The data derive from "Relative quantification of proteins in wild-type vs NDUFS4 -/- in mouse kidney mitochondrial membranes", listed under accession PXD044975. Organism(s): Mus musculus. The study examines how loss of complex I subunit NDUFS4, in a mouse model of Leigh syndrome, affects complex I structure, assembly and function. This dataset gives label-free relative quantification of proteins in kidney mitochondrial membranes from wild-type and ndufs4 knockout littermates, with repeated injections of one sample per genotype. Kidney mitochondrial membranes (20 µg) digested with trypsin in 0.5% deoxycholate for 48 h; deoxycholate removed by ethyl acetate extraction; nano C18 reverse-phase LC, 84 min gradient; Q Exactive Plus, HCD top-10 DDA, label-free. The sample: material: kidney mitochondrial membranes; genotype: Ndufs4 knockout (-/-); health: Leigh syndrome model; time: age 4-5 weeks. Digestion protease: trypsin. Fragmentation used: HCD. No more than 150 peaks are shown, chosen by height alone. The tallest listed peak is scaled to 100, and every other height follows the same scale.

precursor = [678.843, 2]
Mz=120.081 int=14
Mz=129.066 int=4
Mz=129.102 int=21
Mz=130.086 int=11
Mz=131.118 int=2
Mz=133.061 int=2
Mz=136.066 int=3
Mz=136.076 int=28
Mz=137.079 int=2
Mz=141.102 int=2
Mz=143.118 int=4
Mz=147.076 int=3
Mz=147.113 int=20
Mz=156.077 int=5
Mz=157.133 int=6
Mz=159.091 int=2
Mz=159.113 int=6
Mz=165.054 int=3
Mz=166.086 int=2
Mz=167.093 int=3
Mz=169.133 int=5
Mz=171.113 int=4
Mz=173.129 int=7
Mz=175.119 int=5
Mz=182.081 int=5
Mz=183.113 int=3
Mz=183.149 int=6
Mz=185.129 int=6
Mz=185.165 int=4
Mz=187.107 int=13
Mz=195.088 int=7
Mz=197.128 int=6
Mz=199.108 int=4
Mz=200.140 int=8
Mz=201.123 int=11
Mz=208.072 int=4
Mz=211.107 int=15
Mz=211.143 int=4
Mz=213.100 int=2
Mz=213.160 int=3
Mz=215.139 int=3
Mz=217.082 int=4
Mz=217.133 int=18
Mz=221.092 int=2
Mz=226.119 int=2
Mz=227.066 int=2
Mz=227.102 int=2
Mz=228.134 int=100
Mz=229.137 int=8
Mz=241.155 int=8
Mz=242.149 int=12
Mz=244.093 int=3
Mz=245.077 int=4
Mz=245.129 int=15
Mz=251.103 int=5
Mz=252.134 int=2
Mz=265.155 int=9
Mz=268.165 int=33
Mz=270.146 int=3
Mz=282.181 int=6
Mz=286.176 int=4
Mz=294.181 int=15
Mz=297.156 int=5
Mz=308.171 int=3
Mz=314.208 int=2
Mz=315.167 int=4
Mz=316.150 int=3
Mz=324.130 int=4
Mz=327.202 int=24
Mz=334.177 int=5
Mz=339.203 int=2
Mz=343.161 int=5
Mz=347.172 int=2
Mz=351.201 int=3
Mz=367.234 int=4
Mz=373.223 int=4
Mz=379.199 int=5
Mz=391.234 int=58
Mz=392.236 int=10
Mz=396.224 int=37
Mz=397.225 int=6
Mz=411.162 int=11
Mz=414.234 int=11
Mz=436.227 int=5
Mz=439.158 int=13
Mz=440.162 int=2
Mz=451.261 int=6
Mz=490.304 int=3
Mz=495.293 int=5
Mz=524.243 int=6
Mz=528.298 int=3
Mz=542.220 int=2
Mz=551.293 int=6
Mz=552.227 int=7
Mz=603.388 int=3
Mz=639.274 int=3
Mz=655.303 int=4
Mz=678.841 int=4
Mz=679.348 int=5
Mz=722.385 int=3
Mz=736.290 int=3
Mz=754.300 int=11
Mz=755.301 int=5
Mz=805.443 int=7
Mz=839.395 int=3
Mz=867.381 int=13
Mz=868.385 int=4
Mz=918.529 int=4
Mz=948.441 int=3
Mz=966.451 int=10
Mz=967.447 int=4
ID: DEGHLSDIVPFK, 99%
Modified residues: none
Chemical formula: C61H93N15O20
Explained intensity: 33%
Bonds covered: 10 of 11
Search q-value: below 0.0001
Taxon: Mus musculus
Termini: one end was not made by the enzyme
Residues the ladder does not order: D1-E2
Matched peaks:
m/z 120.081: imm(F)
m/z 129.102: y1-H2O
m/z 130.086: y1-NH3
m/z 147.113: y1
m/z 217.082: a2
m/z 227.066: b2-H2O
m/z 245.077: b2
m/z 294.181: y2
m/z 308.171: int GHL
m/z 316.150: int LSD
m/z 324.130: int EGH
m/z 373.223: y3-H2O
m/z 391.234: y3
m/z 392.236: y3 isotope
m/z 411.162: a4
m/z 439.158: b4
m/z 440.162: b4 isotope
m/z 490.304: y4
m/z 528.298: y9++
m/z 603.388: y5
m/z 639.274: b6
m/z 678.841: parent++
m/z 679.348: parent++ isotope
m/z 736.290: b7-H2O
m/z 754.300: b7
m/z 755.301: b7 isotope
m/z 805.443: y7
m/z 839.395: a8
m/z 867.381: b8
m/z 868.385: b8 isotope
m/z 918.529: y8
m/z 948.441: b9-H2O
m/z 966.451: b9
m/z 967.447: b9 isotope